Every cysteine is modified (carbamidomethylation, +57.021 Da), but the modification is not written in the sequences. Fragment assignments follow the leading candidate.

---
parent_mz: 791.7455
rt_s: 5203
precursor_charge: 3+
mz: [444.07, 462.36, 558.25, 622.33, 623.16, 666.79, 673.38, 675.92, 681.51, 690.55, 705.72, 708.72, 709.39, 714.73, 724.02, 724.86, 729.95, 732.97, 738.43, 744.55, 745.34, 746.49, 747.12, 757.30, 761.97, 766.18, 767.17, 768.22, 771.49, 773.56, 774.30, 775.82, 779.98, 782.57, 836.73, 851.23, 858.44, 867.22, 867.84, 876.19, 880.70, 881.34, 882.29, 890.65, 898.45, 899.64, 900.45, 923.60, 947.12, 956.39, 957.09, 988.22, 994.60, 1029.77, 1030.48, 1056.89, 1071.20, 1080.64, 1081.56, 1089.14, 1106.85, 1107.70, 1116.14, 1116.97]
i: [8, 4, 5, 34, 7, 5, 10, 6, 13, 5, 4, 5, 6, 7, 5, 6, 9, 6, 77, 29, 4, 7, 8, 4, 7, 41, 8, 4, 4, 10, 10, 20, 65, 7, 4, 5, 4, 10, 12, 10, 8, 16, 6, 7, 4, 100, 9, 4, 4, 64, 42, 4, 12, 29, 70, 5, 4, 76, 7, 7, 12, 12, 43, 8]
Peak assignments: y5 (622.33), y6 +S (709.39), y7 +G (766.18), y8 +D (881.34), y9 +L (994.60), y13^2 (729.95), y16^2 +PEL (899.64), y17^2 +N (956.39), y18^2 +F (1030.48), y19^2 +T (1080.64), y20^2 +A (1116.14), y20^3 (744.55), b5 (462.36), b13^2 (690.55), b14^2 +L (747.12), b6-18 (558.25), b9-17 (898.45), b7 or y12^2 (673.38), y5 isotope (623.16), y7 isotope (767.17), y8 isotope (882.29)
Top candidate: AAATFNPELITHILDGSPENTR(+6.02) 99%
Modified residues: a heavy SILAC label on R22
Chemical formula: C97[13C]6H163N29O35
Backbone bonds with an ion: 11 of 21
Precursor neutral mass: 2372.215 Da

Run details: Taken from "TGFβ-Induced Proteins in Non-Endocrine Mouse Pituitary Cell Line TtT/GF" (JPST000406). Organism: Mus musculus. Conditions of this sample: strain: TtT/GF; material: cultured cells; silac mix: vehicle (light) and SB431542 TGFβ receptor I inhibitor (heavy); fraction: fraction 4. Proteins were subjected to digestion with trypsin. Spectra were acquired on LTQ Orbitrap. Fragments were measured at unit resolution, so match them within 0.5 m/z.